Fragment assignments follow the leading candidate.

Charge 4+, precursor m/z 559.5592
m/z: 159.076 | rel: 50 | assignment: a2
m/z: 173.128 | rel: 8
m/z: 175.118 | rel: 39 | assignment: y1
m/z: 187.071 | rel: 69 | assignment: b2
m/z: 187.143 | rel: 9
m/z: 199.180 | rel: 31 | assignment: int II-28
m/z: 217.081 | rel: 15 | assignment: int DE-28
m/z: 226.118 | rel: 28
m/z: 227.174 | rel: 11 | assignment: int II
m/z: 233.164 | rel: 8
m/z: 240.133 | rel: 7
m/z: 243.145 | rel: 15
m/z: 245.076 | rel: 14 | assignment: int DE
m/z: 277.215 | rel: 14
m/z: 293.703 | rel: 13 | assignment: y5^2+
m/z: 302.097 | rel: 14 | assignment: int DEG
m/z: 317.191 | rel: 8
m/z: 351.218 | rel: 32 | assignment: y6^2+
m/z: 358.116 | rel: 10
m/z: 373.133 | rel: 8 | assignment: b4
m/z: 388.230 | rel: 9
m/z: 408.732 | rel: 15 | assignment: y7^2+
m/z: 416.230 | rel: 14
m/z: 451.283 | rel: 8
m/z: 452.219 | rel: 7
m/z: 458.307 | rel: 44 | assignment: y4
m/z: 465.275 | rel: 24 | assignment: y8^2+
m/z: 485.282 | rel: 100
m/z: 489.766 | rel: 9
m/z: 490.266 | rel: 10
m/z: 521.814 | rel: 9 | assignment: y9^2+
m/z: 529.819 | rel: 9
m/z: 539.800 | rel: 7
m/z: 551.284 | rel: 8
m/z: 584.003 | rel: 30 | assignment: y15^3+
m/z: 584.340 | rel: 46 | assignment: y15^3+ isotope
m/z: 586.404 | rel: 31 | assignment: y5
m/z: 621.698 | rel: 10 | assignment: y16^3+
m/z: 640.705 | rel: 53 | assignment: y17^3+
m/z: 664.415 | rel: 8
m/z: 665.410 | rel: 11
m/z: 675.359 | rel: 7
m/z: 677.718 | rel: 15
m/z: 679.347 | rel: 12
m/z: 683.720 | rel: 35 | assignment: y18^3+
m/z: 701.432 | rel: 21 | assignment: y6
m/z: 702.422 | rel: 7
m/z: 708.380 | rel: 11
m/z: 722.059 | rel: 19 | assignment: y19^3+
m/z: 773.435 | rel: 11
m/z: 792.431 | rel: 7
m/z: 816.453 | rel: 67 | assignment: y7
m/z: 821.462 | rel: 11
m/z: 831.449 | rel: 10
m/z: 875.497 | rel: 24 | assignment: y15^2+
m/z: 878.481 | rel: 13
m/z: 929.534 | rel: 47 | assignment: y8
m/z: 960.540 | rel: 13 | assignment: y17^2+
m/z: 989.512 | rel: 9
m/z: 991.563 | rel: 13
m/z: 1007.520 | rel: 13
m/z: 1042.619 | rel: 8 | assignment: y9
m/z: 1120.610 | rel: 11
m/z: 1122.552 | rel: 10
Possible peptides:
1) ADEGISFRGLFIIDDKGILR, secure
Molecular formula: C101H163N27O30
Calculated monoisotopic mass: 2234.2059 Da
Cleavages seen: 12 of 19
Organism: Homo sapiens
Measured neutral mass: 2234.208 Da

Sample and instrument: Taxon: Homo sapiens. The sample: strain: HEK293; material: cell lysate; extract: GFP-Trap affinity pull-down. The proteins had been digested by trypsin. Instrument and fragmentation method: Q Exactive HF-X, HCD.